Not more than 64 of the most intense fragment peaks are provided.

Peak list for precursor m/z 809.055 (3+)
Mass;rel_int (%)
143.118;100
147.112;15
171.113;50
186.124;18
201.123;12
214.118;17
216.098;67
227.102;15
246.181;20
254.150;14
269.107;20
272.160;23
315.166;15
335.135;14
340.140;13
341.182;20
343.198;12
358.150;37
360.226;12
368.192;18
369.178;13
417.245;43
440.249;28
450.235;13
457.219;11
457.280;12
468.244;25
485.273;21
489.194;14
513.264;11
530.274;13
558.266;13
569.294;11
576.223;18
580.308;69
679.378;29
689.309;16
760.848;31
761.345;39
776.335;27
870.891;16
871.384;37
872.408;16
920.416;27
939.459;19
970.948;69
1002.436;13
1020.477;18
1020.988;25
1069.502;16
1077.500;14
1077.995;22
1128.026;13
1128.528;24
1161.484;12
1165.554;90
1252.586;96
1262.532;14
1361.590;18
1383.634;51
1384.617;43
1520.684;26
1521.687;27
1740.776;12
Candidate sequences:
#1 GLTNVTVGYHMSPEMEVYGNVK (confidence 99%)
Mods: none | Monoisotopic mass: 2424.1454 Da | Residues whose order the peaks leave open: G1-L2, G8-Y9, P13-E14, M15-E16
Annotation:
143.118 a2
147.112 y1
171.113 b2
186.124 int(NV-28)
201.123 int(VT)
214.118 int(NV)
216.098 int(TN)
227.102 int(PE)
246.181 y2
254.150 b3-18
269.107 int(HM)
272.160 b3
315.166 int(TNV)
335.135 int(YGN)
343.198 y3-17
358.150 int(GYH)
360.226 y3
368.192 b4-18
369.178 b4-17
417.245 y4
457.219 int(VGYH)
468.244 b5-17
485.273 b5
489.194 int(GYHM)
569.294 b6-17
580.308 y5
679.378 y6
760.848 y13^2+
761.345 y13^2+ iso1
870.891 y15^2+
920.416 y16^2+
939.459 y8
970.948 y17^2+
1020.477 y18^2+
1077.500 y19^2+
1077.995 y19^2+ iso1
1128.026 y20^2+
1128.528 y20^2+ iso1
1165.554 y10
1252.586 y11
1383.634 y12
1520.684 y13
1521.687 y13 iso1
1740.776 y15

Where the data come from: The sample: organism: Bdellovibrio bacteriovorus; material: cells; extract: whole cell extract; method: Q Exactive, HCD, 120 min gradient. Protease for the digest: trypsin. The data were collected using HCD fragmentation.